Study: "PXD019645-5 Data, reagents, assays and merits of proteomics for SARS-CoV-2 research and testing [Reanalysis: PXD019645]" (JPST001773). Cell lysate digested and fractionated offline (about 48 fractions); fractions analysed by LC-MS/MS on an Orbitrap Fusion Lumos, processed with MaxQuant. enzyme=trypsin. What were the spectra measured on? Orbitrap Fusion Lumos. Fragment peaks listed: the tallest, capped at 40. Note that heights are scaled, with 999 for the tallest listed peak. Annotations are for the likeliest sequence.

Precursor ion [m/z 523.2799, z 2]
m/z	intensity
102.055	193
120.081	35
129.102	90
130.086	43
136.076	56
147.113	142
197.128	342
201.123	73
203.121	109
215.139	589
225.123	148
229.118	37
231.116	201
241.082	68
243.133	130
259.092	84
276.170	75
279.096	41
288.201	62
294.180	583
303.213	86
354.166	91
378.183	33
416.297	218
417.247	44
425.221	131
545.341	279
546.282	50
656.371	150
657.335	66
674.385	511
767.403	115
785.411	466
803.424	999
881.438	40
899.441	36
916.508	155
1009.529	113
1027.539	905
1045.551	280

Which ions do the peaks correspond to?
147.113 [y1 +K] | 303.213 [y2 +R] | 416.297 [y3 +L] | 545.341 [y4 +E] | 674.385 [y5 +E] | 803.424 [y6 +E] | 916.508 [y7 +L] | 243.133 [b2 +EL] | 899.441 [b7] | 129.102 [y1-H2O] | 130.086 [y1-NH3] | 656.371 [y5-H2O] | 785.411 [y6-H2O] | 225.123 [b2-H2O] | 354.166 [b3-H2O] | 881.438 [b7-H2O] | 102.055 [a1] | 215.139 [a2] | 1045.551 [precursor] | 241.082 [int EE-H2O] | 259.092 [int EE]

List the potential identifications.
1) ELEEELRK (confidence 0.85)
2) ELEEEIRK (confidence 0.10)
I/L variants: identical fragment masses.

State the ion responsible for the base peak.
m/z 803.424 is labelled y6, which refers to the last 6 residues (EEELRK), charge 1+.